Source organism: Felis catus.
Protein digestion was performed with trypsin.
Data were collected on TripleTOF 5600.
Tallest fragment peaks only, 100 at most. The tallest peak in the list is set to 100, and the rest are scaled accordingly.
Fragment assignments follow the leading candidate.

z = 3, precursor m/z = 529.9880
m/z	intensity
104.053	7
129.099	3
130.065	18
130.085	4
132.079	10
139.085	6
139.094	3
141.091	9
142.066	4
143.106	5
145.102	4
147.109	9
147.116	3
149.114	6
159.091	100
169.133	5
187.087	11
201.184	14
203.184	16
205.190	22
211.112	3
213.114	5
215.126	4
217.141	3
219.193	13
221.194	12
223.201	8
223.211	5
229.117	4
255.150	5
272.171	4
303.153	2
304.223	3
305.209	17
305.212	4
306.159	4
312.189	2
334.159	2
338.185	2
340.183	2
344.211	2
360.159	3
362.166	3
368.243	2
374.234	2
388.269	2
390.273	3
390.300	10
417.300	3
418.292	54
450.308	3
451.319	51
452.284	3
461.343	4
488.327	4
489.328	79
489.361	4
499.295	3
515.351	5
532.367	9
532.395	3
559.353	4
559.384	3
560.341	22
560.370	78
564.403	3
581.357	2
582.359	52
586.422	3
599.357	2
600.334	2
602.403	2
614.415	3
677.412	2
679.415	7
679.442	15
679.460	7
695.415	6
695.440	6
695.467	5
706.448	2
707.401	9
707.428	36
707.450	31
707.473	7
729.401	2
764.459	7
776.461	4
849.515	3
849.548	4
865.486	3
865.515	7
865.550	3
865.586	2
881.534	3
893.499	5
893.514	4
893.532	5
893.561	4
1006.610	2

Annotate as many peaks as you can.
451.319 is y1; 582.359 is y2; 695.440 is y3; 881.534 is y4; 418.292 is b1; 489.328 is b2; 560.370 is b3; 707.450 is b4; 893.514 is b5; 1006.610 is b6; 390.300 is a1; 461.343 is a2; 532.367 is a3; 679.442 is a4; 104.053 is immonium M; 159.091 is immonium W; 305.212 is intact tag

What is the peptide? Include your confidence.
(+304.21)-LAAFWLMK(+304.21)
Certainty: 0.99
Not ruled out: -

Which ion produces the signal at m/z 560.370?
m/z 560.370 is labelled b3, which refers to the first 3 residues (LAA), charge 1+.

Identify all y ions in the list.
y1, y2, y3 and y4.